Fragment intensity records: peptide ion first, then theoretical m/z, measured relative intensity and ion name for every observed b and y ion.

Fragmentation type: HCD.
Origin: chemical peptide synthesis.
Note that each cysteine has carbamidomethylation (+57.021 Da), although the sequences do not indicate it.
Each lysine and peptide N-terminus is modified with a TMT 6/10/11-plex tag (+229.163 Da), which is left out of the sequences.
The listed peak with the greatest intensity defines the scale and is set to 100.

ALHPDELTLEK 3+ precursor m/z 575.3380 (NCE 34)
276.179 9 b(3)^2
301.207 7 b(1)
309.705 1 y(3)^2
324.705 2 b(4)^2
376.276 31 y(1)
382.219 63 b(5)^2
414.291 32 b(2)
446.740 100 b(6)^2
503.282 36 b(7)^2
505.318 62 y(2)
551.350 71 b(3)
553.806 14 b(8)^2
587.332 8 y(8)^2
610.348 2 b(9)^2
618.402 46 y(3)
674.869 2 b(10)^2
719.450 53 y(4)
763.430 2 b(5)
832.534 12 y(5)
892.473 4 b(6)
961.577 6 y(6)
1005.557 1 b(7)
1076.604 3 y(7)
1173.656 1 y(8)

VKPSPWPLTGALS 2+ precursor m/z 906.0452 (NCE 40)
219.134 6 y(2)
329.239 14 b(1)
577.360 100 b(6)^2
625.887 13 b(7)^2
658.377 3 y(7)
682.429 15 b(8)^2
686.497 37 b(2)
732.953 4 b(9)^2
761.463 5 b(10)^2
783.549 2 b(3)
796.982 1 b(11)^2
870.581 11 b(4)
967.634 1 b(5)
1153.713 14 b(6)

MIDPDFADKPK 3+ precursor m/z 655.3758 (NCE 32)
361.211 9 b(1)
376.276 5 y(1)
415.797 70 y(3)^2
473.328 21 y(2)
474.295 6 b(2)
508.829 3 y(5)^2
582.363 53 y(6)^2
589.322 68 b(3)
639.877 1 y(7)^2
688.403 100 y(8)^2
745.916 8 y(9)^2
746.400 18 b(9)^2
801.401 24 b(5)
802.458 11 y(10)^2
830.586 3 y(3)
945.613 2 y(4)
948.470 2 b(6)
1016.650 1 y(5)
1019.507 2 b(7)
1134.534 23 b(8)